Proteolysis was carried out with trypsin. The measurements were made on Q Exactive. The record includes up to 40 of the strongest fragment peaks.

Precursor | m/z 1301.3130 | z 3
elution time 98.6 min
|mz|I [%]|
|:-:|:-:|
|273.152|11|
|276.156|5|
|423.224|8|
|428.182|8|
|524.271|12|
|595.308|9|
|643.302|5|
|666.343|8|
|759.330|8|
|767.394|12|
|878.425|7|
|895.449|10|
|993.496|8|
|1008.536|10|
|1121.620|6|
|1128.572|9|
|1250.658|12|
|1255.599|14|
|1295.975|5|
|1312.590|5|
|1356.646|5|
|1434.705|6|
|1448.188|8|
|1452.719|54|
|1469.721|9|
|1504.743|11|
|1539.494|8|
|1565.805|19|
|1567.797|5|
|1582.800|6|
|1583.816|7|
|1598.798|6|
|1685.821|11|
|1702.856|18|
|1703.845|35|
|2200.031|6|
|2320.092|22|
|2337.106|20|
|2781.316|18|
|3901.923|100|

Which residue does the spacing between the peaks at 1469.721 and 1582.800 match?
Subtraction gives 113.079, which matches the residue mass of leucine or isoleucine (L/I) (113.084).

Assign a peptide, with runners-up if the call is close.
[-17.0265]-QLSGKPGNEVFDTLISAC[+57.0215]DALHISDEIIQTAATFEK
P(correct): 99%

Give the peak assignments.
y2 = 276.156 | y3 = 423.224 | y4 = 524.271 | y5 = 595.308 | y6 = 666.343 | y7 = 767.394 | y8-NH3 = 878.425 | y8 = 895.449 | b10 = 993.496 | y9 = 1008.536 | y10 = 1121.620 | y11 = 1250.658 | b12 = 1255.599 | b13 = 1356.646 | y13-H2O = 1434.705 | y13 = 1452.719 | b14 = 1469.721 | y27++ = 1504.743 | y14 = 1565.805 | b15 = 1582.800 | b15 M+1 = 1583.816 | y15-NH3 = 1685.821 | y15 = 1702.856 | y15 M+1 = 1703.845 | b21 = 2200.031 | y21 = 2320.092 | b22 = 2337.106 | b26 = 2781.316 | parent = 3901.923

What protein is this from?
TldD/PmbA family protein (FUT82_12645, A0A0B7GX77, Treponema phagedenis), residues 115 to 150.

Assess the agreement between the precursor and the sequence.
The theoretical value, m/z 1301.3103, yields a relative error of +2.1 ppm.

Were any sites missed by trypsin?
None present.